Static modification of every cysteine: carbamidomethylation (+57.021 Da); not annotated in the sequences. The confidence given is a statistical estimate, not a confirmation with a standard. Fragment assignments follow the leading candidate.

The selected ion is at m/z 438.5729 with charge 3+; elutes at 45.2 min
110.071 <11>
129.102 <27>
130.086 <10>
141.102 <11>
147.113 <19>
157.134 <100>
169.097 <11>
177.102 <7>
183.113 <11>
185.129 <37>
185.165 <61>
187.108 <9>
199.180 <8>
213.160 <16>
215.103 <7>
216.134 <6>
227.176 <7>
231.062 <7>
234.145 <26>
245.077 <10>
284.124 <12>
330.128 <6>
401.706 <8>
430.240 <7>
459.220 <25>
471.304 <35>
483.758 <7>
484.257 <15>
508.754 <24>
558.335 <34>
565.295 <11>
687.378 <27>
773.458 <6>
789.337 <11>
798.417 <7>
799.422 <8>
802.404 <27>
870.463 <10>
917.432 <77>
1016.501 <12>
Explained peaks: y1 +K 147.113; y4 +PAR 471.304; y5 +S 558.335; y6 +E 687.378; y7 +D 802.404; y7++ 401.706; y8 +D 917.432; y8++ 459.220; y9 +V 1016.501; y9++ 508.754; y10++ +L 565.295; b2 +AL 185.129; y1-H2O 129.102; y1-NH3 130.086; a2 157.134; internal PA-CO 141.102; internal PA 169.097; internal LV-CO 185.165; internal VD-CO 187.108; internal LL-CO 199.180; internal LV 213.160; internal VD 215.103; internal LL 227.176; internal DD 231.062; internal DE 245.077; internal VDD 330.128
Proposed peptides:
1. ALLVDDESPARK, probability 0.99
Modified residues: none
Formula: C56H96N16O20
Explained intensity: 81%
Cleavages seen: 8 of 11
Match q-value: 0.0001
Protein: Stage 0 sporulation protein A homolog (GQ588_13160, A0A857DM90)
Protein's organism: Dehalobacter restrictus
Observed mass: 1312.697 Da
Order not shown by the fragments: A1-L2, P9-R11

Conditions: Taxon: Dehalobacter restrictus. Cell-free extracts and soluble and membrane fractions from cultures grown on H2 with tetrachloroethene were analysed by discovery shotgun proteomics. These runs guided peptide selection for a targeted, heavy-peptide quantification. The proteins had been digested by trypsin. Data were collected with HCD fragmentation on Orbitrap Exploris 480.